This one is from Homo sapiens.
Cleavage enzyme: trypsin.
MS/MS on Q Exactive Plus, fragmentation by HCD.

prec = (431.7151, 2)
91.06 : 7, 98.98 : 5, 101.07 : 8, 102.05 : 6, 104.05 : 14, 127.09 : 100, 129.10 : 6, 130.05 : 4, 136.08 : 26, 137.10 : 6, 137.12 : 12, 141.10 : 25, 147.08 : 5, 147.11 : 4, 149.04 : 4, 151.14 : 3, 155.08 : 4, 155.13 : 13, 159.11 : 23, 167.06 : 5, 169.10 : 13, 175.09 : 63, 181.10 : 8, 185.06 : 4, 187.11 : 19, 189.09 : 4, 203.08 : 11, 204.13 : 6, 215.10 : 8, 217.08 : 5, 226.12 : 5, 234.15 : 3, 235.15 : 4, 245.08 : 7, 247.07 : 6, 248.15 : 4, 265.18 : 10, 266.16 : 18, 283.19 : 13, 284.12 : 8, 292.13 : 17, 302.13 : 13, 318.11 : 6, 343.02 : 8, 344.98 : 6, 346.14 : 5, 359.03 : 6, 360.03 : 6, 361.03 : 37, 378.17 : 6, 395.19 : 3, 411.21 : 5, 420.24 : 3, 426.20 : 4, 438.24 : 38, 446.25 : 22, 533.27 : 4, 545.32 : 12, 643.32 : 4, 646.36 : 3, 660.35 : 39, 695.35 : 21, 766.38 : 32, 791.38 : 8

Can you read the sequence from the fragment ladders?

From precursor m/z 431.7151 and charge 2+, the neutral mass comes to 861.416 Da.

y series, read from the C-terminus, starting from water plus a proton (19.018):
y1 155.13: +136.11 = K(+8.01)
y2 283.19: +128.06 = Q
y3 446.25: +163.06 = Y
y4 545.32: +99.07 = V
y5 660.35: +115.03 = D
y6 791.38: +131.03 = M
Step from the last y ion to MH+: 71.04 = A

In the b series, reading runs from the N-terminus and begins at a proton (1.007):
b2 203.08: +202.07 = possibly A + M, or C + V, or D + S (order not shown)
b3 318.11: +115.03 = D

AMDVYQK[+8.0142], calculated mass 861.415 Da, is the peptide that was matched.

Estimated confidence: firm, 99%
Peak identities: y1 = 155.13 | y2 = 283.19 | y3 = 446.25 | y4 = 545.32 | y5 = 660.35 | y6 = 791.38 | b2 = 203.08 | b3 = 318.11 | y1-H2O = 137.12 | y2-H2O = 265.18 | y2-NH3 = 266.16 | y5-NH3 = 643.32 | a2 = 175.09 | internal MDV = 346.14 | internal DVY = 378.17 | immonium Q = 101.07 | immonium M = 104.05 | immonium Y = 136.08